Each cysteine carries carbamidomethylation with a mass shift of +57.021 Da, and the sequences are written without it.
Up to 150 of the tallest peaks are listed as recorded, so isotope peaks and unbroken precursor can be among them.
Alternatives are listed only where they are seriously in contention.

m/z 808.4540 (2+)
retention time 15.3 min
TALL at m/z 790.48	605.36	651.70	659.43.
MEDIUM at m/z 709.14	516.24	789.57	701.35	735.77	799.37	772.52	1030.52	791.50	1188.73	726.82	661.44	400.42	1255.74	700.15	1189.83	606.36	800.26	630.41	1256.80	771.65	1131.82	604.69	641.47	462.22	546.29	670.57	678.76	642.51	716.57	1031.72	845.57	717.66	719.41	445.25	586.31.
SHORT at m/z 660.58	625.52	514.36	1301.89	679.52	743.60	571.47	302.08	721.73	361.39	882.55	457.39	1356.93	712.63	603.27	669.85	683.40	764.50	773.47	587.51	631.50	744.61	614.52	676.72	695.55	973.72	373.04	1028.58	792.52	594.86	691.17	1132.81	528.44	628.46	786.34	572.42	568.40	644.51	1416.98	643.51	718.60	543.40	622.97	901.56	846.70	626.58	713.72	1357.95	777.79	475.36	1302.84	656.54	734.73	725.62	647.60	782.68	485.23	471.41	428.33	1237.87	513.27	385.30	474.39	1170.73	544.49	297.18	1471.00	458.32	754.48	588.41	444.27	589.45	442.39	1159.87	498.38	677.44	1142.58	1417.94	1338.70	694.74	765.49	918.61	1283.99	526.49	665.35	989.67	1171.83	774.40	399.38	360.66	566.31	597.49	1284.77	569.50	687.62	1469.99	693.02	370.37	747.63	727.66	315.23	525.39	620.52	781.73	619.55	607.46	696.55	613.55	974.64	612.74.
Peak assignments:
y3	361.39
y4	474.39
y6	716.57
y7	845.57
y8	973.72
y9	1030.52
y9²⁺	516.24
y10	1131.82
y11	1188.73
y12	1301.89
y12²⁺	651.70
y13²⁺	709.14
b4	428.33
b5	485.23
b6	586.31
b10	1028.58
b12	1255.74
b14²⁺	735.77
y11-H2O	1170.73
y13-H2O²⁺	700.15
b3-H2O	297.18
b6-H2O	568.40
b9-H2O	882.55
a4	400.42
precursor-H2O²⁺	799.37
y7 isotope	846.70
y8 isotope	974.64
y10 isotope	1132.81
y11-H2O isotope	1171.83
y11 isotope	1189.83
b12 isotope	1256.80
y12 isotope	1302.84
Top candidate: AKDLGTGKEQNITIK
Probability correct: 99%
Formula: C69H122N20O24
Intensity explained: 28%
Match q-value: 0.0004
From protein: Chaperone protein DnaK (dnaK, P17820)
Location: 458-472
Taxon: Bacillus subtilis
Observed mass: 1614.893 Da
Order not shown by the fragments: A1-K2, T13-I14

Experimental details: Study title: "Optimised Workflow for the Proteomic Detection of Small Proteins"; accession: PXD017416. Source organism: Bacillus subtilis subsp. subtilis str. 168. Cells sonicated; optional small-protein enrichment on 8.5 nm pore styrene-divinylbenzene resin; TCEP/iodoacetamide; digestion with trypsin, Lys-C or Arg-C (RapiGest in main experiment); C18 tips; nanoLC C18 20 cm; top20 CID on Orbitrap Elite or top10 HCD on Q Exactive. Experimental condition: strain: 168 trp+; material: cells (intracellular proteins); extract: Arg-C digest; method: LTQ Orbitrap Elite, CID. Protein cleavage by trypsin. The fragments were produced by CID. Fragment tolerance: 0.5 m/z.